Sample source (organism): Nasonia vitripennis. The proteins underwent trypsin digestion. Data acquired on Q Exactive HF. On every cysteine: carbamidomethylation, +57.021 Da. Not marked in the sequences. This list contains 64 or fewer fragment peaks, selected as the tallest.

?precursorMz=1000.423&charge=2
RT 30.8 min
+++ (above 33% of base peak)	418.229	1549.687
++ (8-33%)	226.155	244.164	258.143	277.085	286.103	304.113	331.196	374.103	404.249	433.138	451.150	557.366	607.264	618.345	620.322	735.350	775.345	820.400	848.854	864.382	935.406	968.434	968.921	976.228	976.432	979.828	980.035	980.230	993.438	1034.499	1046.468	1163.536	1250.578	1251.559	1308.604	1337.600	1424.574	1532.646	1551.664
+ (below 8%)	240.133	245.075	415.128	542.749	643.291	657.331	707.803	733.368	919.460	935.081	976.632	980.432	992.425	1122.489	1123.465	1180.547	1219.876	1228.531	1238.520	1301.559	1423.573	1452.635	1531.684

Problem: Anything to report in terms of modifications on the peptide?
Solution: Reportable modification: yes; oxidation on M4.

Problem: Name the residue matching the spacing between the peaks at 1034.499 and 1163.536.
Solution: The residue mass of glutamate (E) is 129.043, which matches the gap of 129.037.

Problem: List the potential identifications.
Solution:
1. SSEM[Oxidation]PDSSEDVSDTVSPSK: strong, 90%

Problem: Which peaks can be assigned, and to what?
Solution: 331.20 = y3 | 418.23 = y4 | 618.35 = y6 | 733.37 = y7 | 820.40 = y8 | 919.46 = y9 | 1034.50 = y10 | 1163.54 = y11 | 1250.58 = y12 | 1337.60 = y13 | 1452.64 = y14 | 1549.69 = y15 | 775.35 = y15++ | 848.85 = y16++ | 304.11 = b3 | 451.15 = b4 | 1531.68 = y15-H2O | 1532.65 = y15-NH3 | 286.10 = b3-H2O | 433.14 = b4-H2O | 245.08 = internal ED | 277.09 = internal EM[Oxidation]

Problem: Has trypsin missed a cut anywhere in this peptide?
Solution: No.

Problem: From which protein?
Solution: protein-serine/threonine phosphatase (A0A7M7Q2C7), residues 271 to 289 (shared; other genes: 2).

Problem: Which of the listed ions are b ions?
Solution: b3 and b4.